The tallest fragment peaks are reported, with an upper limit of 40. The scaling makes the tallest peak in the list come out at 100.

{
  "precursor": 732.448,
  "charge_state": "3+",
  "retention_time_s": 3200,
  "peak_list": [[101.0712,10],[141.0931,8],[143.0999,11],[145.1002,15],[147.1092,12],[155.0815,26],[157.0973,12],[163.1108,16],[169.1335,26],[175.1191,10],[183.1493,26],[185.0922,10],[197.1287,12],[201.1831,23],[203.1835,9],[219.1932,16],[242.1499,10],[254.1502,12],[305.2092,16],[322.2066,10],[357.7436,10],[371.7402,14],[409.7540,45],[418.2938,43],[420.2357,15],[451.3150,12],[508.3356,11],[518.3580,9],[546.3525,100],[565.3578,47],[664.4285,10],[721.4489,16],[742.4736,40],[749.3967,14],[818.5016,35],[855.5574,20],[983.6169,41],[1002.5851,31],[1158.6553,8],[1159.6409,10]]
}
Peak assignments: y1 +K[iTRAQ8plex] (451.3150), y2 +G (508.3356), y3 +G (565.3578), y4 +V (664.4285), y5 +G (721.4489), y6 +P (818.5016), y6(2+) (409.7540), y8 +PS (1002.5851), b1 +[iTRAQ8plex]-L (418.2938), b2 +Q (546.3525), b4 +PV (742.4736), b5 +L (855.5574), b6 +Q (983.6169), a2 (518.3580), PG internal (155.0815), GV internal (157.0973), PV-CO internal (169.1335), PS internal (185.0922), PV internal (197.1287), LQ internal (242.1499), PGV internal (254.1502), imm Q (101.0712), whole tag (305.2092)
Peptide candidates:
1. [iTRAQ8plex]-LQPVLQPLPSPGVGGK[iTRAQ8plex] [very strong]
PTMs: an iTRAQ 8-plex tag on the N-terminus and an iTRAQ 8-plex tag on K16; Molecular formula: C87[13C]14H171N25[15N]2O26; Monoisotopic mass: 2194.3299 Da; Protein match: Collagen alpha-3(VI) chain (COL6A3, P12111); Residues: 1216-1231; Taxon: Homo sapiens; Residues whose order the peaks leave open: P3-V4, P7-L8, P9-S10

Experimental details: Sample from Homo sapiens. Sample conditions: material: uterosacral ligament connective tissue. Digest: trypsin. Spectra were acquired on Q Exactive.